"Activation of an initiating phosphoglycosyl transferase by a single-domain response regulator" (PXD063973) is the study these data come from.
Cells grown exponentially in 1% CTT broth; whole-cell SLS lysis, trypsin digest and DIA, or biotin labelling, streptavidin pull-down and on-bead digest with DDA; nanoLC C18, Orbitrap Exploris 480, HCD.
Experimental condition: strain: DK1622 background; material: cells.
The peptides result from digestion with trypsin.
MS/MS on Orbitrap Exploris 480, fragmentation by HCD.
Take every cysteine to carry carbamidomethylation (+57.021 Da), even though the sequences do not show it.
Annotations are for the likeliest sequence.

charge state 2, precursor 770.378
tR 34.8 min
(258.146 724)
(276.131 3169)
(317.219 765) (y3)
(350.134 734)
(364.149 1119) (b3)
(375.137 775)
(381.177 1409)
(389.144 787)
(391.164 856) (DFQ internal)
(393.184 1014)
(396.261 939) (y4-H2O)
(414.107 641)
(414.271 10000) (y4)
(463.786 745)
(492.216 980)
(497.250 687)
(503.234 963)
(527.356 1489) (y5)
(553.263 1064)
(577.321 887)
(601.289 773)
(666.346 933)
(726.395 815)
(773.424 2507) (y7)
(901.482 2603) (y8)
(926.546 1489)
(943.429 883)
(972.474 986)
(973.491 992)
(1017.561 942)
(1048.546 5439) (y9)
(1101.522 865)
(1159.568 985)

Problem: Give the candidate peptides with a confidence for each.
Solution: TDFQFQDMLPLGK (confidence 99%)

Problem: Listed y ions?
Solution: y3, y4, y5, y7, y8 and y9.

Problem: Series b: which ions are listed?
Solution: b3.

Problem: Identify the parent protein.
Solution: Fumarate hydratase class I (fumB, Q1D7K8), residues 26 to 38.

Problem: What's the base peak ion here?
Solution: The peak at m/z 414.271 is the ion y4, which here means the last 4 residues (PLGK), charge 1+.